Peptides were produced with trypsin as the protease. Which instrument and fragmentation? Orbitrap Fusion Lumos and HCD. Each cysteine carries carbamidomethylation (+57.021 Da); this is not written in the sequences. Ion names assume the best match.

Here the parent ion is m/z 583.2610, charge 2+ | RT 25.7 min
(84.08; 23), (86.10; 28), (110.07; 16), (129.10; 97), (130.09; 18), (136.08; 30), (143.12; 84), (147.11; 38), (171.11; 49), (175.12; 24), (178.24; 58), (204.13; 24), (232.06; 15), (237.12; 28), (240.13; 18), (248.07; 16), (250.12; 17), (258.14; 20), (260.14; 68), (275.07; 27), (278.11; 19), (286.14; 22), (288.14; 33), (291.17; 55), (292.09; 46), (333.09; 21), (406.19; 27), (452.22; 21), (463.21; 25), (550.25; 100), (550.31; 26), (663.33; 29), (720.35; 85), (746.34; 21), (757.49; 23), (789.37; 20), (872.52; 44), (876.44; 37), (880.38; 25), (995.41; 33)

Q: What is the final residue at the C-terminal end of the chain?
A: K, lysine.

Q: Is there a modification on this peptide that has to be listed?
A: Yes - deamidation on N9.

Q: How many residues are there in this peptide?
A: Its length is 12 residues.

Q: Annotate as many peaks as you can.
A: 147.11: y1, 204.13: y2, 291.17: y3, 406.19: y4, 463.21: y5, 550.25: y6, 663.33: y7, 720.35: y8, 880.38: y9, 995.41: y10, 171.11: b2, 286.14: b3, 129.10: y1-H2O, 130.09: y1-NH3, 143.12: a2, 258.14: a3, 333.09: internal DCG, 84.08: immonium K-NH3, 86.10: immonium L/I

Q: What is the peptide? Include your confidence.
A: GLDCGISGN(deam)SGK (confidence 0.99)

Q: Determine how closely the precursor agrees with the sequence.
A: m/z calculated: 583.2613. Resulting error: -0.6 ppm.